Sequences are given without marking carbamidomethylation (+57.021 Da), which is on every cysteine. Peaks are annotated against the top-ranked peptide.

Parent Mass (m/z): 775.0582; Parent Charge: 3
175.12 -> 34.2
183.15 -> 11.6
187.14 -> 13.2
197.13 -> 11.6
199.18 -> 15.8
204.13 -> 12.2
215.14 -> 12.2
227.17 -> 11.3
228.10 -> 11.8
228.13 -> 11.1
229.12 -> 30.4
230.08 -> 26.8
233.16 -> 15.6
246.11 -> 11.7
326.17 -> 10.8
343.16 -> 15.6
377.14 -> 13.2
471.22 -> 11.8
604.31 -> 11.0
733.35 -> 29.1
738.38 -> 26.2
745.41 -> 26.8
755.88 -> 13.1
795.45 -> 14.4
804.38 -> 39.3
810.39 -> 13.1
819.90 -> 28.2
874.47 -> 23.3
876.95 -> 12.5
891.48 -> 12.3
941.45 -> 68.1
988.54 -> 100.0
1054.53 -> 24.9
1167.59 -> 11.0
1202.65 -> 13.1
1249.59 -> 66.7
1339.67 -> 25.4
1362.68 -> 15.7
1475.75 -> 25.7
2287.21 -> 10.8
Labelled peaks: {"175.12": "y1", "228.13": "int(GLG)", "229.12": "b2", "343.16": "int(GLGD)", "471.22": "y8++", "604.31": "y5", "733.35": "y6", "804.38": "y7", "819.90": "y15++", "941.45": "y8", "1054.53": "y9", "1167.59": "y10", "1339.67": "y12"}
Leading candidate: LDLTEIEGLGDLIHAETEAQR (90%)
PTMs: none
Chemical formula: C99H163N27O37
Calculated monoisotopic mass: 2322.1703 Da
Matched intensity: 38%
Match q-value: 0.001
Measured neutral mass: 2322.153 Da
Order not shown by the fragments: L1-D2, L3-I6, E7-L9, G10-D11, T17-Q20

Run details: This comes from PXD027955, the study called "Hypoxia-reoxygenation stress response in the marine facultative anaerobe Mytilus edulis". Source organism: Mytilus edulis. Sample details: material: digestive gland mitochondria; extract: phosphoprotein enrichment; treatment: normoxic control. Digestion of the proteins employed trypsin. Run on Q Exactive.